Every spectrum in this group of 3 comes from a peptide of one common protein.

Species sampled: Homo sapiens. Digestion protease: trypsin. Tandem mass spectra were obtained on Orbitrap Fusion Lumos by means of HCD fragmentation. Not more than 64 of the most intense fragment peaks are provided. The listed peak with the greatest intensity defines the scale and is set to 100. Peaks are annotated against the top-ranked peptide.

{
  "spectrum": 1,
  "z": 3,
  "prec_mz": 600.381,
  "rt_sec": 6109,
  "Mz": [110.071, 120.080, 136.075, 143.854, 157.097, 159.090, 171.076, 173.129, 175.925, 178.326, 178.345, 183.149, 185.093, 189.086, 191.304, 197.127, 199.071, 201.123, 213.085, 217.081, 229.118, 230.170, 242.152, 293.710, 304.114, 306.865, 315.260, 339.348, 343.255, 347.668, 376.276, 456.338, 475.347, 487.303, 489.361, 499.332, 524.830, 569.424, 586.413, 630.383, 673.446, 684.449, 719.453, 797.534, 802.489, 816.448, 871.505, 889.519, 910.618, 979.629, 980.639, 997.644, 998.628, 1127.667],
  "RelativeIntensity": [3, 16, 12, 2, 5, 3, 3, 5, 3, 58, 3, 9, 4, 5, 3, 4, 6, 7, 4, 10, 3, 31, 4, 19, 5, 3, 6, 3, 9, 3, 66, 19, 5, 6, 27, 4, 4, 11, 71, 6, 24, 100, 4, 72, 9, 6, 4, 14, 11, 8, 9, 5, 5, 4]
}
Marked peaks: [(376.276, "y1 +K(+229.16)"), (489.361, "y2 +I"), (586.413, "y3 +P"), (293.710, "y3(2+)"), (673.446, "y4 +S"), (802.489, "y5 +E"), (889.519, "y6 +S"), (343.255, "b1 +(+229.16)-I"), (456.338, "b2 +I"), (569.424, "b3 +L"), (684.449, "b4 +D"), (797.534, "b5 +L"), (910.618, "b6 +I"), (997.644, "b7 +S"), (871.505, "y6-H2O"), (315.260, "a1"), (157.097, "internal SP-CO"), (173.129, "internal IS-CO"), (185.093, "internal SP"), (189.086, "internal SE-CO"), (199.071, "internal SE-H2O"), (201.123, "internal IS"), (217.081, "internal SE"), (229.118, "internal LD"), (304.114, "internal SES"), (230.170, "cleaved tag")]
Candidate peptides:
#1 (+229.16)-IILDLISESPIK(+229.16) (confidence 0.99)

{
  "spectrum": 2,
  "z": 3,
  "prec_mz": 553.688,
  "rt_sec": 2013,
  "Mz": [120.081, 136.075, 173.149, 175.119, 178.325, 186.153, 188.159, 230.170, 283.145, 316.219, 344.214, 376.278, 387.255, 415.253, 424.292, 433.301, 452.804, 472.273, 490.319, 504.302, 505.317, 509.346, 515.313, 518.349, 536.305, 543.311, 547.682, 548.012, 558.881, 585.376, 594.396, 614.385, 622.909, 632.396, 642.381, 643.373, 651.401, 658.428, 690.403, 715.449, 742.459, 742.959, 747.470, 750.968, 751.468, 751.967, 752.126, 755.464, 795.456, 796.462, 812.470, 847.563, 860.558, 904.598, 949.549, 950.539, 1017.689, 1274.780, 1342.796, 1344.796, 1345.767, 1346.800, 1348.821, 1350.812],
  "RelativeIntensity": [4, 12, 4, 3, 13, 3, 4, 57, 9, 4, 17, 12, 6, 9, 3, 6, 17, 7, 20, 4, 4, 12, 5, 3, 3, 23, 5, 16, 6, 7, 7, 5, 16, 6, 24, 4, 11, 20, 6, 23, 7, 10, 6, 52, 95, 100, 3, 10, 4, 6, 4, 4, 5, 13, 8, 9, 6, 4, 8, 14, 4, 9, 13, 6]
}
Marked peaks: [(376.278, "y1 +K(+229.16)"), (433.301, "y2 +G"), (490.319, "y3 +G"), (424.292, "y4(2+) +K(+229.16)"), (904.598, "y5 +G"), (452.804, "y5(2+)"), (1017.689, "y6 +I"), (509.346, "y6(2+)"), (558.881, "y7(2+) +V"), (594.396, "y8(2+) +A"), (622.909, "y9(2+) +G"), (658.428, "y10(2+) +A"), (344.214, "b1 +(+229.16)-N"), (415.253, "b2 +A"), (472.273, "b3 +G"), (543.311, "b4 +A"), (642.381, "b5 +V"), (755.464, "b6 +I"), (585.376, "b8(2+) +GK(+229.16)"), (795.456, "b7-NH3"), (316.219, "a1"), (387.255, "a2"), (515.313, "a4"), (614.385, "a5"), (547.682, "prec-H2O(3+)"), (548.012, "prec-NH3(3+)"), (230.170, "cleaved tag")]
Candidate peptides:
#1 (+229.16)-NAGAVIGK(+229.16)GGK(+229.16) (confidence 0.99)

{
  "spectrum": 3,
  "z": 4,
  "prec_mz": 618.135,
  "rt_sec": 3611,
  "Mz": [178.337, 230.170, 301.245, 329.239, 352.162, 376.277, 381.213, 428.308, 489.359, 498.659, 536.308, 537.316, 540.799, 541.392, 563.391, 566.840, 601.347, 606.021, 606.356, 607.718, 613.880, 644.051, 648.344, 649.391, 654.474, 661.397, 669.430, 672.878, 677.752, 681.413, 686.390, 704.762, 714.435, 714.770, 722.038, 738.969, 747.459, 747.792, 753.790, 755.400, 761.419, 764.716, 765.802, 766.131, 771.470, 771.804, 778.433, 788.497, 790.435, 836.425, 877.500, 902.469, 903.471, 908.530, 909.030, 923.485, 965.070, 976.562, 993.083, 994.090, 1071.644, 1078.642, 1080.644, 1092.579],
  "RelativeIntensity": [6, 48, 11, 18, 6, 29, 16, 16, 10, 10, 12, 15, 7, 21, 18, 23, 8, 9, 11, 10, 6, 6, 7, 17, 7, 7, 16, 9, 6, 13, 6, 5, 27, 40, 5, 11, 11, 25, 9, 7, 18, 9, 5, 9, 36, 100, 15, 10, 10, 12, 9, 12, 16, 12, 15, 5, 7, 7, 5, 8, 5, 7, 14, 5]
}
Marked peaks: [(376.277, "y1 +K(+229.16)"), (489.359, "y2 +I"), (649.391, "y3 +C(+57.02)"), (778.433, "y4 +E"), (877.500, "y5 +V"), (976.562, "y6 +V"), (566.840, "y7(2+) +R"), (672.878, "y9(2+) +PD"), (908.530, "y12(2+) +GGK(+229.16)"), (606.021, "y12(3+)"), (965.070, "y13(2+) +I"), (681.413, "y14(3+) +L"), (714.435, "y15(3+) +V"), (329.239, "b1 +(+229.16)-V"), (428.308, "b2 +V"), (541.392, "b3 +L"), (654.474, "b4 +I"), (563.391, "b7(2+) +GGK(+229.16)"), (669.430, "b9(2+) +PD"), (498.659, "b10(3+) +R"), (607.718, "b13(3+) +VVE"), (738.969, "b10-NH3(2+)"), (788.497, "b11-NH3(2+)"), (301.245, "a1"), (613.880, "prec-NH3(4+)"), (230.170, "cleaved tag"), (606.356, "y12(3+) M+1"), (714.770, "y15(3+) M+1"), (909.030, "y12(2+) M+1")]
Candidate peptides:
#1 (+229.16)-VVLIGGK(+229.16)PDRVVEC(+57.02)IK(+229.16) (confidence 0.99)

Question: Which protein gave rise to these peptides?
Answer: Heterogeneous nuclear ribonucleoprotein K (HNRNPK, P61978).

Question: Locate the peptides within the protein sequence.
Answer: NAGAVIGKGGK (53-63), VVLIGGKPDRVVECIK (192-207), IILDLISESPIK (208-219).

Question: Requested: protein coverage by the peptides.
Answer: A total of 39 of 463 residues (8%).